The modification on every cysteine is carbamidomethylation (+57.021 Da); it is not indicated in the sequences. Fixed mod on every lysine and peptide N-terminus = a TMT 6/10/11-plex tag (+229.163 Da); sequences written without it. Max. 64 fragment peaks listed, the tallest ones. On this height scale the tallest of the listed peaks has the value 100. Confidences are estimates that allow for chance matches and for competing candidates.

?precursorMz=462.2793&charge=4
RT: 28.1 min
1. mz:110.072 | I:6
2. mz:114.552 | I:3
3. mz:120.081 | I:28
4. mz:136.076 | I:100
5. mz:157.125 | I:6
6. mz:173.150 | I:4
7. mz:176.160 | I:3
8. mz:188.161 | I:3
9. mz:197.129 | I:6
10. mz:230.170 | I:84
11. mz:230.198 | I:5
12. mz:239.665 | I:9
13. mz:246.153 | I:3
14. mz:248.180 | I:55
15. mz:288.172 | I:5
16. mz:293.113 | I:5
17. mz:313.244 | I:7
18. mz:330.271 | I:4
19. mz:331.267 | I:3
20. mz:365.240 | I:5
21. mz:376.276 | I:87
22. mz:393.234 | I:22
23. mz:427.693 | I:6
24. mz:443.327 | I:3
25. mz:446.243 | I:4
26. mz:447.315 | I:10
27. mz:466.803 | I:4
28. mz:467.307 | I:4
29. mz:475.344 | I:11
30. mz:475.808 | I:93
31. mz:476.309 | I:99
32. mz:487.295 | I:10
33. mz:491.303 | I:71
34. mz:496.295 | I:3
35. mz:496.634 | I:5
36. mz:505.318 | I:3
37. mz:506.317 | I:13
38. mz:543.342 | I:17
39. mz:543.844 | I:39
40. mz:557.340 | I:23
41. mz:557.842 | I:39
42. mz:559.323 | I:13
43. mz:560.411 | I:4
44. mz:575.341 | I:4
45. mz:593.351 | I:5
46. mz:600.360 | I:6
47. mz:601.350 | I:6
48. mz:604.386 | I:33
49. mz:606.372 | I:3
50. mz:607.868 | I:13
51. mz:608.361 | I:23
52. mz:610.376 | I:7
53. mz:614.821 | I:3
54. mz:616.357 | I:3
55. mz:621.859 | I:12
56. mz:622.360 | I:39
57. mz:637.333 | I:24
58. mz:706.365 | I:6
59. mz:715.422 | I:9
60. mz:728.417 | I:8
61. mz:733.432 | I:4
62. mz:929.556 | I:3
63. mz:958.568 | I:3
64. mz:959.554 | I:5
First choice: YISKYELDK
How sure: 0.99
Mods: only the fixed ones | Formula: C78[13C]12H143N14[15N]3O23 | Calculated mass: 1845.0856 Da | Share of listed intensity explained: 61% | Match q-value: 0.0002 | Taxon: Homo sapiens | Observed mass: 1845.088 Da | Residues whose order the peaks leave open: none
Labelled peaks:
immonium Y: 136.076
b(4)(2+) iso1: 476.309
b(4)(2+): 475.808
y(1): 376.276
whole tag: 230.170
y(2): 491.303
y(3): 604.386
internal-SKY: 608.361
b(5)(2+): 557.340
b(1): 393.234
b(2): 506.317
b(6)(2+): 621.859
y(4)-18: 715.422
b(3): 593.351
a(1): 365.240
internal-YE: 293.113
b(3)-18: 575.341
b(4)-18(2+) iso1: 467.307
b(4)-18(2+): 466.803
y(4): 733.432
y(2)(2+): 246.153

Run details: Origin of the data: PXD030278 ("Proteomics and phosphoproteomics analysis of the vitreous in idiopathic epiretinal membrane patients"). The sample was obtained from Homo sapiens. Sample conditions: material: vitreous humor. The proteins underwent trypsin digestion. Instrument and fragmentation method: Orbitrap Exploris 480, HCD.